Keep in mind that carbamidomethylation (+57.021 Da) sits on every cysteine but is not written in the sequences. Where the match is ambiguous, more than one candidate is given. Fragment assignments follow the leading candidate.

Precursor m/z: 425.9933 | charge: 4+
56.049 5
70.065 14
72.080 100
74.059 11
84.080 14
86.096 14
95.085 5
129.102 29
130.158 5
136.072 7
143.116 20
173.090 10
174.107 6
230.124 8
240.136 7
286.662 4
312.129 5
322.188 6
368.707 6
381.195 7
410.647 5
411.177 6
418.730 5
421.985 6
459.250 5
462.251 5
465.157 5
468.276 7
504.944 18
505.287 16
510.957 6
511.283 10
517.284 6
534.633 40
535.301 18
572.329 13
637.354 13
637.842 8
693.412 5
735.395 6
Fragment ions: y2 +FR = 322.188 | y3 +H = 459.250 | y3^2 = 230.124 | y4 +I = 572.329 | y5 +Y = 735.395 | y6^2 +T = 418.730 | y10^2 = 637.354 | y12^3 +EK = 510.957 | y13^3 +A = 534.633 | a2 = 143.116 | P immonium = 70.065 | V immonium = 72.080 | T immonium = 74.059 | K-17 immonium = 84.080 | L/I immonium = 86.096
Interpretation: VAEKPLNLTYIHFR
Conf.: 0.99
Other possibilities: -
Modified residues: none; Molecular formula: C80H125N21O20; Share of listed intensity explained: 56%; Observed mass: 1699.944 Da

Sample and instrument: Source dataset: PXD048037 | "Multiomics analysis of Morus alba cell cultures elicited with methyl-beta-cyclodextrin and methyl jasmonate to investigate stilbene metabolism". organism=Morus alba. Conditions of this sample: material: suspension culture cells; extract: total protein, phenol extraction, tryptic digest; time: 24 h. The sample was digested using trypsin. Fragment spectra were generated by CID and measured on 6550 iFunnel Q-TOF LC/MS.